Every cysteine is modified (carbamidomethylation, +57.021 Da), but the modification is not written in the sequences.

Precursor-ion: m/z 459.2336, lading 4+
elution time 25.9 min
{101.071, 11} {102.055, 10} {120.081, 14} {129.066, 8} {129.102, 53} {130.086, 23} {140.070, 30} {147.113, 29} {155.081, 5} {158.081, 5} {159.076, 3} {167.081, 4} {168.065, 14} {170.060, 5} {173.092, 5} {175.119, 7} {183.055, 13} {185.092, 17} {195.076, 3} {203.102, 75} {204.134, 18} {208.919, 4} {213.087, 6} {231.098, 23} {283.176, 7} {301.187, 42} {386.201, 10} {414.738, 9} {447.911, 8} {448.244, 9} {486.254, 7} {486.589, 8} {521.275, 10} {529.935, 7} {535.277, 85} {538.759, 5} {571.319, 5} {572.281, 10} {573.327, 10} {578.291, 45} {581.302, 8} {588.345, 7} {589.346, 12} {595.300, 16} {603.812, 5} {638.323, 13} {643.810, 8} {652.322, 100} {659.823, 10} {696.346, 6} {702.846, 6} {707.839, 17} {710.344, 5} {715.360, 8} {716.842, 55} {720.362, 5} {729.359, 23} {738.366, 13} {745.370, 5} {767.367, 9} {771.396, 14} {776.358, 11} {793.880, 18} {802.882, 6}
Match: TEFDREIDRGSLNPGK
Chance of being right: 0.99
Calculated monoisotopic mass: 1832.9017 Da
Mass error: +2.0 ppm
Backbone bonds with an ion: 9 of 15
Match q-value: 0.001
Protein: Hexokinase-1 (HK1, P19367)
Measured neutral mass: 1832.905 Da
Stretches of unproven order: R5-D8, R9-L12
Assignments: 147.113 (y1), 204.134 (y2), 301.187 (y3), 414.738 (y8^2+), 447.911 (y12^3+), 486.254 (y13^3+), 535.277 (y14^3+), 578.291 (y15^3+), 231.098 (b2), 710.344 (b12^2+), 767.367 (b13^2+), 129.102 (y1-H2O), 130.086 (y1-NH3), 283.176 (y3-H2O), 720.362 (y13-NH3^2+), 213.087 (b2-H2O), 203.102 (a2), 102.055 (imm(E)), 120.081 (imm(F)), 448.244 (y12^3+ iso1), 486.589 (y13^3+ iso1)

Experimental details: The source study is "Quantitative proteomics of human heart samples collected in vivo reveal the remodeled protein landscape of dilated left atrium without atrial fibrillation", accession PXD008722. The sample under study is from Homo sapiens. The sample: material: right atrium biopsy; clinical group: mitral valve regurgitation; fraction: 10. Peptides were generated by digestion with trypsin. MS2 spectra: HCD, acquired on Q Exactive.